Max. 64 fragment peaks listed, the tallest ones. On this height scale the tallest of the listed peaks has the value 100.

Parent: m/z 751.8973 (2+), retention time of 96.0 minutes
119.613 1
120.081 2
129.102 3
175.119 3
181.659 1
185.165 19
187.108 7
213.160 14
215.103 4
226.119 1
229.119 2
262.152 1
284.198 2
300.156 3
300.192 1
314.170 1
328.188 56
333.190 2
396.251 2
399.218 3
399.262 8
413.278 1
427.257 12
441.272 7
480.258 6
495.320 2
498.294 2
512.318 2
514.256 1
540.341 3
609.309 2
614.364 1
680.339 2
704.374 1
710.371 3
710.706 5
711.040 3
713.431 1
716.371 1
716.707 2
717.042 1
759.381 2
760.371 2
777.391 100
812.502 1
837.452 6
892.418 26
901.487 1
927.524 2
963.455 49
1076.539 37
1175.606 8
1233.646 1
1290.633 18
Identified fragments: {"y1 +R": 175.119, "y2 +S": 262.152, "y3 +A": 333.190, "y4 +F": 480.258, "y6 +AE": 680.339, "y7 +P": 777.391, "y8 +D": 892.418, "y9 +A": 963.455, "y10 +L": 1076.539, "y11 +V": 1175.606, "y12 +D": 1290.633, "b2 +VL": 213.160, "b3 +D": 328.188, "b4 +V": 427.257, "b5 +L": 540.341, "y7-18": 759.381, "y7-17": 760.371, "a2": 185.165, "a3": 300.192, "a4": 399.262, "internal DV-28": 187.108, "internal DV": 215.103, "internal LD": 229.119, "internal VLA": 284.198, "internal LAD": 300.156, "internal LDVL": 441.272, "immonium F": 120.081}
Call: VLDVLADPAEFASR [near certain]
PTMs: none; Monoisotopic mass: 1501.7777 Da; Precursor error: +1.6 ppm; Matched intensity: 88%; Bonds covered: 11 of 13; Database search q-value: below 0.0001; From protein: Dihydroxy-acid dehydratase (ilvD, P9WKJ5); Position in protein: 529-542; Taxon: Mycobacterium tuberculosis; Measured neutral mass: 1501.780 Da

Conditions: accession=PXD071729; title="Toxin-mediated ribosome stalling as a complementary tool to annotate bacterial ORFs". Sample organism: Mycobacterium tuberculosis H37Rv. Digestion of the proteins employed trypsin. These spectra were measured on Orbitrap Eclipse.